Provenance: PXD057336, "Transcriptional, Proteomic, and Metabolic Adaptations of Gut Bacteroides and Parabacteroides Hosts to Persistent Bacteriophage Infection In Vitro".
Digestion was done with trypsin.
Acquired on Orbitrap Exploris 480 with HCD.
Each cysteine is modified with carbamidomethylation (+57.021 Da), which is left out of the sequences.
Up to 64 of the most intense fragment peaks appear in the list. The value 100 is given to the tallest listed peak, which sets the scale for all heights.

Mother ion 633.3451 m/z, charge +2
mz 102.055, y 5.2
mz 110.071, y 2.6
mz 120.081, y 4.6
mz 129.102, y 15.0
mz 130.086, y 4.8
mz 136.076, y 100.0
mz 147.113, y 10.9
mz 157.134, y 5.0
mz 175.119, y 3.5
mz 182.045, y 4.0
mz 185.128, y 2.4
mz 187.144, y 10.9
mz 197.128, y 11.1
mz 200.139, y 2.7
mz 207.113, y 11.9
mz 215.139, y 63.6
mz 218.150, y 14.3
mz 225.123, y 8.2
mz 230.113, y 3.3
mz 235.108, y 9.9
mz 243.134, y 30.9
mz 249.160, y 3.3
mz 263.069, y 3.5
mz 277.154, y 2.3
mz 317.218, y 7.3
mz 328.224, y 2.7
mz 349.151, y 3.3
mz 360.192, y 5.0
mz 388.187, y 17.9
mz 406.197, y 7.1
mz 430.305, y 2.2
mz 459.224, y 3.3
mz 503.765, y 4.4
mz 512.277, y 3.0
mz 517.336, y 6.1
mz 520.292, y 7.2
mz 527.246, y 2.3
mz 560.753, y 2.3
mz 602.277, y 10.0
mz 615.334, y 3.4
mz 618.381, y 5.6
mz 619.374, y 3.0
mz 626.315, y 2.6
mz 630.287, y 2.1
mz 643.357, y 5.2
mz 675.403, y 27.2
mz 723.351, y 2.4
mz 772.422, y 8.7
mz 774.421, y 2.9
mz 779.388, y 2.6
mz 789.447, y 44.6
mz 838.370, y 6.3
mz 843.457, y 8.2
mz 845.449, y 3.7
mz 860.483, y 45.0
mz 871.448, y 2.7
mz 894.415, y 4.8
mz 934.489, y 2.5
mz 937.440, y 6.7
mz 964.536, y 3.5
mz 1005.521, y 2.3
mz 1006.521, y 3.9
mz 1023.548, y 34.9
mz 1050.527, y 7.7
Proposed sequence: ELYANGTSLVAK (probable)
Error: +7.4 ppm
Intensity explained: 78%
Cleavages seen: 10 of 11
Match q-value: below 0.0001
Observed mass: 1264.676 Da
Stretches of unproven order: E1-L2
Fragment ions: 147.113 y(1), 218.150 y(2), 317.218 y(3), 430.305 y(4), 517.336 y(5), 618.381 y(6), 675.403 y(7), 789.447 y(8), 860.483 y(9), 1023.548 y(10), 512.277 y(10)++, 243.134 b(2), 406.197 b(3), 129.102 y(1)-H2O, 130.086 y(1)-NH3, 200.139 y(2)-H2O, 772.422 y(8)-NH3, 843.457 y(9)-NH3, 1006.521 y(10)-NH3, 503.765 y(10)-NH3++, 225.123 b(2)-H2O, 388.187 b(3)-H2O, 459.224 b(4)-H2O, 630.287 b(6)-H2O, 102.055 a(1), 215.139 a(2), 207.113 YA-CO internal, 235.108 YA internal, 249.160 LY-CO internal, 277.154 LY internal, 349.151 YAN internal, 136.076 immonium Y
Another precursor seems to contribute: TIIVDSTVTCR, charge 2, m/z 632.83; its peaks: 175.119 y(1), 328.224 b(3), 838.370 y(7), 937.440 y(8), 1050.527 y(9)